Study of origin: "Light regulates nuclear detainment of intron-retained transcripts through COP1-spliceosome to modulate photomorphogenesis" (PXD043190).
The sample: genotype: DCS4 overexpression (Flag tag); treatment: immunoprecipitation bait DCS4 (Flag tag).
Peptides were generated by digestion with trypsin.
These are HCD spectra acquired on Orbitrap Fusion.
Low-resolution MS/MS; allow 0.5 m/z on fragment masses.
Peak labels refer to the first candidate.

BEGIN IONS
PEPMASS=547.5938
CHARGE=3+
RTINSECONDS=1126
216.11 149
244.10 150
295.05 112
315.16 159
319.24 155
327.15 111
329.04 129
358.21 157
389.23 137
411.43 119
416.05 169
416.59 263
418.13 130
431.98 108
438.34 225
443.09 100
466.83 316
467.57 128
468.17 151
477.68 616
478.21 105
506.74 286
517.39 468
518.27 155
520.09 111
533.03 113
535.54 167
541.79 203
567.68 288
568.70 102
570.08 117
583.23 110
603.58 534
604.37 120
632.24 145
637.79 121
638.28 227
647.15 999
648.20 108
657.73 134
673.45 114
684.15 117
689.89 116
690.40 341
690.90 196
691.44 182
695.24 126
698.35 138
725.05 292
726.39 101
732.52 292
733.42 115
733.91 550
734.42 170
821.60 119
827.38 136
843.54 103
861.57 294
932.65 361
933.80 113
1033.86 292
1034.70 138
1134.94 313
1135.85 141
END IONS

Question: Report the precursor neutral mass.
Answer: 1639.760 Da. Working: subtract the proton mass 1.00728 from the m/z, then multiply by 3.

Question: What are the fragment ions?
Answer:
319.24  y3
466.83  y9²⁺
517.39  y10²⁺
541.79  parent-H2O³⁺
603.58  y12²⁺
647.15  y13²⁺
690.40  y14²⁺
725.05  b16-H2O²⁺ or y15-H2O²⁺
732.52  y7
733.42  y7+i
733.91  y15²⁺ or b16²⁺
861.57  y8
932.65  y9
933.80  y9+i
1033.86  y10
1034.70  y10+i
1134.94  y11
1135.85  y11+i

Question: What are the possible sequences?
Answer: SSSSSATTAETSKPSGR (very strong)

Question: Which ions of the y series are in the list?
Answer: y3, y7, y8, y9, y10, y11, y12, y13 and y14.

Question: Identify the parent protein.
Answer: Lysine--tRNA ligase, chloroplastic/mitochondrial (OVA5, Q9LJE2), residues 51 to 67 (not unique: other genes encoding it, 1).